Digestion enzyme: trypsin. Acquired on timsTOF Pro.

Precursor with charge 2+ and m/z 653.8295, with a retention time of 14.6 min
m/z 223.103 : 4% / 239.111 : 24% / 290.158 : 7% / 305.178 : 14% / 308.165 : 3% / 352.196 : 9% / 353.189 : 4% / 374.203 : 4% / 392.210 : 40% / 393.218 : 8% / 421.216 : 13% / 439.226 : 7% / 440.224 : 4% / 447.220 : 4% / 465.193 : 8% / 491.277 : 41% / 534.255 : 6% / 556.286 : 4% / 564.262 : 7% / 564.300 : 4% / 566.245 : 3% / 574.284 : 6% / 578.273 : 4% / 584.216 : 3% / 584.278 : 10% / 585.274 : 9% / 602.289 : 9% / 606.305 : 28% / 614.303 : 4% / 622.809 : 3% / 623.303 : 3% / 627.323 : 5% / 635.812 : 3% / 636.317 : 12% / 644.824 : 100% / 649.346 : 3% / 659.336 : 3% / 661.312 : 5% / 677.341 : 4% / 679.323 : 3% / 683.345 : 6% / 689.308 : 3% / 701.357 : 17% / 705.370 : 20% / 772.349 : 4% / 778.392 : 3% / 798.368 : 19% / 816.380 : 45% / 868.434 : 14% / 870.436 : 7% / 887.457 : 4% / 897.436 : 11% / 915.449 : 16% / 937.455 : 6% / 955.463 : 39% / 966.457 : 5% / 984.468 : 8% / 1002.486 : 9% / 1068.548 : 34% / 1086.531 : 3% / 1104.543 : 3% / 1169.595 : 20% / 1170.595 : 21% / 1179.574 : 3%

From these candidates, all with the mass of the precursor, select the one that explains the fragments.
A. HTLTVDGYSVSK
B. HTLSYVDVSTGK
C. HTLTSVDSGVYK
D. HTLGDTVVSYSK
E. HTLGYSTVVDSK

Which one? B, HTLSYVDVSTGK. Totals of matched b and y ions: 5 for A, 18 for B, 5 for C, 6 for D and 5 for E.

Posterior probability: 99%
Assigned peaks:
- parent-18(2+), 644.824
- b7, 816.380
- y5, 491.277
- y4, 392.210
- y9, 955.463
- y10, 1068.548
- y6, 606.305
- b2, 239.111
- y11+i, 1170.595
- y7, 705.370
- y11, 1169.595
- b7-18, 798.368
- b6, 701.357
- b8, 915.449
- y3, 305.178
- y8, 868.434
- b4-18, 421.216
- b8-18, 897.436
- b5-18, 584.278
- b3, 352.196
- b9, 1002.486
- b5, 602.289
- SYVD internal, 465.193
- b9-18, 984.468
- b4, 439.226
- y9-18, 937.455
- b6-18, 683.345
- y7(2+), 353.189
- a8, 887.457
- y4-18, 374.203